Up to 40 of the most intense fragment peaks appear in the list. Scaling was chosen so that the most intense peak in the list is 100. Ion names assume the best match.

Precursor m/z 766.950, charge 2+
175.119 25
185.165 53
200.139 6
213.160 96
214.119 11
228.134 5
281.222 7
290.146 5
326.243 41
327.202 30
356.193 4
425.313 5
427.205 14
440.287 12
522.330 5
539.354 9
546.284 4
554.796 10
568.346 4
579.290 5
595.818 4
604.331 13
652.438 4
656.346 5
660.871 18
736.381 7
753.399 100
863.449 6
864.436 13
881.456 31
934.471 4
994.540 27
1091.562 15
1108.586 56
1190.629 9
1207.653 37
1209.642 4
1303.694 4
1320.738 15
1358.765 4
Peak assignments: 175.119 [y1 +R] | 290.146 [y2 +D] | 427.205 [y3 +H] | 656.346 [y5 +TK] | 753.399 [y6 +P] | 881.456 [y7 +Q] | 994.540 [y8 +L] | 1108.586 [y9 +N] | 554.796 [y9^2] | 1207.653 [y10 +V] | 604.331 [y10^2] | 1320.738 [y11 +I] | 660.871 [y11^2] | 213.160 [b2 +LV] | 326.243 [b3 +I] | 425.313 [b4 +V] | 539.354 [b5 +N] | 652.438 [b6 +L] | 863.449 [y7-H2O] | 864.436 [y7-NH3] | 1091.562 [y9-NH3] | 546.284 [y9-NH3^2] | 1190.629 [y10-NH3] | 595.818 [y10-NH3^2] | 522.330 [b5-NH3] | 185.165 [a2] | 200.139 [int(NL-CO)] | 214.119 [int(VN)] | 228.134 [int(NL)] | 327.202 [int(IVN)] | 356.193 [int(NLQ)] | 440.287 [int(IVNL)] | 579.290 [int(PTKHD)]
Match: LVIVNLQPTKHDR
Match probability: 99%
Next best: nothing close
Modifications: none | Molecular formula: C68H117N21O19 | Calculated monoisotopic mass: 1531.8835 Da | Explained intensity: 95% | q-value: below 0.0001 | Protein: NAD-dependent protein deacylase sirtuin-6 (SIRT6, Q8N6T7) | Position in protein: 236-248 | Organism: Homo sapiens | Precursor neutral mass: 1531.885 Da

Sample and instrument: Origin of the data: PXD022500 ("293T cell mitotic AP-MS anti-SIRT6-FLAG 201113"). Taxonomy: Homo sapiens. Sample details: strain: HEK293T; material: cells; treatment: paclitaxel (mitotic arrest); time: mitosis; medium: DMEM with 10% fetal bovine serum; extract: anti-FLAG immunoprecipitation, in-gel digest. Digestion of the proteins employed trypsin. Setup: Q Exactive HF, HCD.